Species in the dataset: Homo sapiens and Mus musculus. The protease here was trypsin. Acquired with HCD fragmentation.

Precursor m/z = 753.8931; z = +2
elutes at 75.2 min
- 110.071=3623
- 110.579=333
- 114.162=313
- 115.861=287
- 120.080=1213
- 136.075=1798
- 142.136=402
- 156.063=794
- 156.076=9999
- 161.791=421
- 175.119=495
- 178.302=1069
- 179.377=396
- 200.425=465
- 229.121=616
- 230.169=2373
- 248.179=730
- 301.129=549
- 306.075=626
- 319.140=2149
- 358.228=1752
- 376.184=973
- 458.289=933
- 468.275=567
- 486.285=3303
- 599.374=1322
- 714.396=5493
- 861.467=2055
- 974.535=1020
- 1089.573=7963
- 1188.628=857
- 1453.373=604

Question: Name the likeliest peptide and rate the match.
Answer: (tmt)-QQIDFLDVYH - confident

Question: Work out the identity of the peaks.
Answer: y1 156.076; b7 1089.573; b4 714.396; immonium H 110.071; b2 486.285; intact tag 230.169; y2 319.140; b5 861.467; immonium Y 136.075; b1 358.228; b3 599.374; immonium F 120.080; b6 974.535; IDF internal 376.184; a2 458.289; b8 1188.628; b2-H2O 468.275; y2-H2O 301.129

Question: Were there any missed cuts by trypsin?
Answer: No missed cleavages.

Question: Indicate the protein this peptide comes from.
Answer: LETM1 domain-containing protein 1 (Letmd1, Q924L1, Mus musculus), residues 175 to 184.